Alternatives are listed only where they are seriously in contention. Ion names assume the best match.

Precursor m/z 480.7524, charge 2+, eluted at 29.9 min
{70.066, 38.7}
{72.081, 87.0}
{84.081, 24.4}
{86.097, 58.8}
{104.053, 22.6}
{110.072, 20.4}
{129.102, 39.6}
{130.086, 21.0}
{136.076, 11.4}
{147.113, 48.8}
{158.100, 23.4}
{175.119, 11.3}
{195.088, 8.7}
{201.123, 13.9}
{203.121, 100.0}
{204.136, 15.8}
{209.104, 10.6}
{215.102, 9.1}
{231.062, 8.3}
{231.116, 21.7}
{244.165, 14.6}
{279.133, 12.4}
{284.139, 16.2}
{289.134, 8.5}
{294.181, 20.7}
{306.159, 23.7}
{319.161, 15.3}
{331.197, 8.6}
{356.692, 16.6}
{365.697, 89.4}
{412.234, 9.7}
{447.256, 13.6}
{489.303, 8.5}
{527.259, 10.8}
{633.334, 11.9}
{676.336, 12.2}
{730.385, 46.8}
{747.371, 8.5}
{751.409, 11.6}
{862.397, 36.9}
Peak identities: y(1) +K 147.11, y(2) +G 204.14, y(3) +D 319.16, y(4) +K 447.26, y(5) +W 633.33, y(6) +P 730.39, y(6)^2 365.70, b(2) +MV 231.12, y(1)-H2O 129.10, y(1)-NH3 130.09, y(6)-H2O^2 356.69, a(2) 203.12, int(PW) 284.14, int(PWK) 412.23, int(PWKD) 527.26, imm. P 70.07, imm. V 72.08, imm. K-NH3 84.08, imm. M 104.05
Ranked matches: {"MVPWKDGK": "99%"}
Mods: none
Molecular formula: C44H69N11O11S
Precursor error: +0.4 ppm
Explained intensity: 66%
Bonds covered: 6 of 7
Observed mass: 959.490 Da
Order not shown by the fragments: M1-V2

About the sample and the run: Taxonomy: Methylocystis hydrogenophila. The study tests whether the type IIa methanotroph Methylocystis sp. strain SC2 can use hydrogen together with methane to raise biomass and protein yield. Cultures were grown at different CH4/O2 ratios with or without added H2, and their proteomes were compared by label-free proteomics. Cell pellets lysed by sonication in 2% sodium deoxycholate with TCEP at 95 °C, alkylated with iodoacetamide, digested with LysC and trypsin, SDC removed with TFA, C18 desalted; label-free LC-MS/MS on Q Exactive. Proteolysis: trypsin. Which instrument? Q Exactive.